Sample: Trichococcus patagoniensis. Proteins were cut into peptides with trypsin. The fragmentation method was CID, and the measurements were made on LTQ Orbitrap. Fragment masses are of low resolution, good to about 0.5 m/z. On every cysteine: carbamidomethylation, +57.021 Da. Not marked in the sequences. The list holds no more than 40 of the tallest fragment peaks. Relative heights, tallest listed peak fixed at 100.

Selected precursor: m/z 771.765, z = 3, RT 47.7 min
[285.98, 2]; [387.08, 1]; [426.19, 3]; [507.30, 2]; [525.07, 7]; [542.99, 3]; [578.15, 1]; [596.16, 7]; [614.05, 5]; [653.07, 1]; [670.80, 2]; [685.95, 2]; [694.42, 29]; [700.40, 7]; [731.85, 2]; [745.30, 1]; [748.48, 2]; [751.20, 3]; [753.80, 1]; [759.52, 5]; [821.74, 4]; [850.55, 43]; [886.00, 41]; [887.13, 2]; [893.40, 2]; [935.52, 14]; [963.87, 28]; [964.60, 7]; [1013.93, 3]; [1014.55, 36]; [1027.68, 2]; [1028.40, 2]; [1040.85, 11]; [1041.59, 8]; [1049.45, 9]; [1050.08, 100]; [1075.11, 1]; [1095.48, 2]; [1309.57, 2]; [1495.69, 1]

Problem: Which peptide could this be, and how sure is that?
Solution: TLATGVAGFSVTIDSLSAIKYAK
Est. probability: 0.99

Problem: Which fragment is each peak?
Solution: 426.19: b5-H2O, 694.42: y21-H2O^3, 700.40: y21^3, 748.48: y14^2, 850.55: y16^2, 886.00: y17^2, 935.52: y18^2, 963.87: y19^2, 1014.55: y20^2, 1040.85: y21-H2O^2, 1050.08: y21^2

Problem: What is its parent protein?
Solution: Formate acetyltransferase (C8U37_10827, A0A2T5IKY9), residues 509 to 531.

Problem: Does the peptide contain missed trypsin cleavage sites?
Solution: 1 (after K20).